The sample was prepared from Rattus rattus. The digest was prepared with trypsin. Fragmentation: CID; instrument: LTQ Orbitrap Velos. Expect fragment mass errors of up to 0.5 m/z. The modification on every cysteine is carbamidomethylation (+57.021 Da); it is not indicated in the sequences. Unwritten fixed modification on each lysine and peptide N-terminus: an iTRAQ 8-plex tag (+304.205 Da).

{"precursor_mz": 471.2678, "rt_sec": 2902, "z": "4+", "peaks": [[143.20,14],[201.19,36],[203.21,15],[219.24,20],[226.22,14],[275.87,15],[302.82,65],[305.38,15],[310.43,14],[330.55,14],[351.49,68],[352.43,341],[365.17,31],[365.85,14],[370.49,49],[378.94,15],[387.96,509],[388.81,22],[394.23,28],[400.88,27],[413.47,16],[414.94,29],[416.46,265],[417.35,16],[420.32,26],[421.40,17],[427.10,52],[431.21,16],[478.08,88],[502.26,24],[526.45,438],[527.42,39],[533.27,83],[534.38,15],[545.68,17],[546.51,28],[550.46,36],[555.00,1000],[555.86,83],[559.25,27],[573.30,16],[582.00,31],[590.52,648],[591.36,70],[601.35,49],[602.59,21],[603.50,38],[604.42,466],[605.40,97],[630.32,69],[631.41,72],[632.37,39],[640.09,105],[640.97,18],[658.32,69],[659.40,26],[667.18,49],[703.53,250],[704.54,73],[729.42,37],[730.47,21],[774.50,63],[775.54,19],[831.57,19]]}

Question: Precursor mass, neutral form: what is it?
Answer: In daltons, 1881.042, from (m/z − 1.00728) × 4.

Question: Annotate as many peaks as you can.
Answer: y2 at 550.46, y5^2 at 478.08, y6^2 at 526.45, y7^2 at 555.00, y8^2 at 590.52, y9^2 at 640.09, b1 at 420.32, b2 at 533.27, b3 at 604.42, b4 at 703.53, b4^2 at 352.43, b5 at 774.50, b5^2 at 387.96, b6^2 at 416.46, b2 iso1 at 534.38, b3 iso1 at 605.40, b4 iso1 at 704.54, b5 iso1 at 775.54

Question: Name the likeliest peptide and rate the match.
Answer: DLAVAGPEM(ox)QVK
Estimated probability: 0.99